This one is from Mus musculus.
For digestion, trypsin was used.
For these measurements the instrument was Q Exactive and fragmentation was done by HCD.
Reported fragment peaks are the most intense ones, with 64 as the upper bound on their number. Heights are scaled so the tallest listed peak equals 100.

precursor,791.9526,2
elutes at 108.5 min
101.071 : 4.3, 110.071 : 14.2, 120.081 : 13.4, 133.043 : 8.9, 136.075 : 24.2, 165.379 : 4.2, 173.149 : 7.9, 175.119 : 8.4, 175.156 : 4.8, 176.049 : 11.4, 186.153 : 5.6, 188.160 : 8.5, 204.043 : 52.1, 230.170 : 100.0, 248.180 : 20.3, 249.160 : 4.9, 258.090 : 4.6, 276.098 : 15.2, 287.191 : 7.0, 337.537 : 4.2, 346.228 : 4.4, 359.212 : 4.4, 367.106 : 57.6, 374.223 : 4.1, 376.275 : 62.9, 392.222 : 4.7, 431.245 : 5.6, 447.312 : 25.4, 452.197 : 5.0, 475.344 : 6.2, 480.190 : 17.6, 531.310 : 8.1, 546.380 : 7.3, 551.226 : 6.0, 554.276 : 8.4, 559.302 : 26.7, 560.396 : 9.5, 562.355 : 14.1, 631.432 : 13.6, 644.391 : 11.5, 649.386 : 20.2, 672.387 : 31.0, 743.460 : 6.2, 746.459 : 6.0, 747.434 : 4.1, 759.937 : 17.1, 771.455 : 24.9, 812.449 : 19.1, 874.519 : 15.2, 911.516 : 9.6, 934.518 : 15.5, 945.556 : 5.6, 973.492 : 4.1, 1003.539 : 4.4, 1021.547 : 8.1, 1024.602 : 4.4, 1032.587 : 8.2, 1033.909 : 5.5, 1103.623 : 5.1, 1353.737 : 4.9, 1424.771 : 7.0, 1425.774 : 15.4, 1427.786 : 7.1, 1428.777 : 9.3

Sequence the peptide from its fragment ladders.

The precursor ion (m/z 791.9526, charge 2+) has a neutral mass of 1581.891 Da.

Take water plus a proton (19.018) as the start and read the y series from the C-terminus:
y1 376.275: +357.257 = K(+229.16)
y2 562.355: +186.080 = W
y3 649.386: +87.031 = S
y4 812.449: +163.063 = Y
y5 911.516: +99.067 = V
y6 1024.602: +113.086 = L/I
Gap from the last y ion to MH+: 558.30 = a stretch that the mass alone does not identify

b series, N-terminal residue first, counted from a proton (1.007):
b1 287.191: +286.184 = G with the terminal +229.16
b2 374.223: +87.032 = S
b3 431.245: +57.022 = G
b4 559.302: +128.057 = Q
b5 672.387: +113.085 = L/I
b6 771.455: +99.068 = V
b7 934.518: +163.063 = Y
b8 1021.547: +87.029 = S
How far from the last b ion to MH+ minus water? 543.34 = a gap (could be K(+229.16) + W, in either order)

[TMT6plex]-GSGQLVYSWK[TMT6plex] matches; calculated mass 1581.892 Da. The steps do not tell L from I, so the letters chosen there are not shown by the ladders.

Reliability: confident
Peak assignments: imm. Q 101.071; imm. Y 136.075; tag ion 230.170; b_1 287.191; a_2 346.228; b_2 374.223; y_1 376.275; b_3 431.245; a_4 531.310; b_4 559.302; y_2 562.355; a_5 644.391; y_3 649.386; b_5 672.387; a_6 743.460; b_6 771.455; y_4 812.449; y_5 911.516; b_7 934.518; b_8-H2O 1003.539; b_8 1021.547; y_6 1024.602